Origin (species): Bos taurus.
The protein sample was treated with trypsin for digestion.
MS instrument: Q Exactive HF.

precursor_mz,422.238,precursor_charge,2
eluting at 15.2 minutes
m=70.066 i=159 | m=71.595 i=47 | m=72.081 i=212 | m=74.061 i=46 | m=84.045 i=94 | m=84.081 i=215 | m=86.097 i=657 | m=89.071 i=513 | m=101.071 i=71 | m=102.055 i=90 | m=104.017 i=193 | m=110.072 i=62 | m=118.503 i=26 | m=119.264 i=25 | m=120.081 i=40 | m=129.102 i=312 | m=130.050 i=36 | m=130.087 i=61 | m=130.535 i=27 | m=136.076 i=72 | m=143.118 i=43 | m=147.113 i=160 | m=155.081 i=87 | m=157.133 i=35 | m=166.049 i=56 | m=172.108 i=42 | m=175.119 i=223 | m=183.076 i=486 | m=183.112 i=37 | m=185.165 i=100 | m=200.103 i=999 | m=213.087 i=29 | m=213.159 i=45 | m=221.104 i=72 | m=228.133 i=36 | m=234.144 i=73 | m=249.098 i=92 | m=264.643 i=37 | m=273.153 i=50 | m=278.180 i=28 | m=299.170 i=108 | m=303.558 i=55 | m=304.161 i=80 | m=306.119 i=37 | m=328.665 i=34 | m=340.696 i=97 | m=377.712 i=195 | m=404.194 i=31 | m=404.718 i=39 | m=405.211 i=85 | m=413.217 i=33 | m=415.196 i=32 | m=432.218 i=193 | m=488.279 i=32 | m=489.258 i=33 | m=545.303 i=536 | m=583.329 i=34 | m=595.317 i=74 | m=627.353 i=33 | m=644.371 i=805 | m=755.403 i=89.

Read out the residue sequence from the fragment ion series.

The neutral mass calculated from the precursor m/z 422.238 and charge 2+ is 842.461 Da.

y series, C-terminal end first, starting from the mass of water plus a proton (19.018):
y1 175.119: +156.101 = R
y2 304.161: +129.042 = E
y3 432.218: +128.057 = Q
y4 545.303: +113.085 = L/I
y5 644.371: +99.068 = V
MH+ - last y ion: 199.10 = a gap that fits A + Q (order open)

b-ion series, N-terminus onward, starting at 1.007 (a proton):
b2 200.103: +199.096 = a gap that fits A + Q (order open)
b3 299.170: +99.067 = V

Result: <gap 199.096>VLQER, incomplete where a mass is shown. L is written for L/I.

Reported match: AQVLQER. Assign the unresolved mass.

The gap of 199.096 is AQ, calculated 199.096.
Its calculated mass is 842.461 Da, and the precursor gives 842.461.

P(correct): 95%
Peak assignments:
175.119: y1+
304.161: y2+
432.218: y3+
545.303: y4+
273.153: y4++
644.371: y5+
200.103: b2+
299.170: b3+
415.196: y3-NH3+
264.643: y4-NH3++
755.403: y6-NH3+
377.712: y6-H2O++
183.076: b2-NH3+
172.108: a2+
185.165: internal VL-CO
213.159: internal VL
228.133: internal QV
72.081: Imm-V
84.045: Imm-E-H2O
86.097: Imm-L/I
101.071: Imm-Q
102.055: Imm-E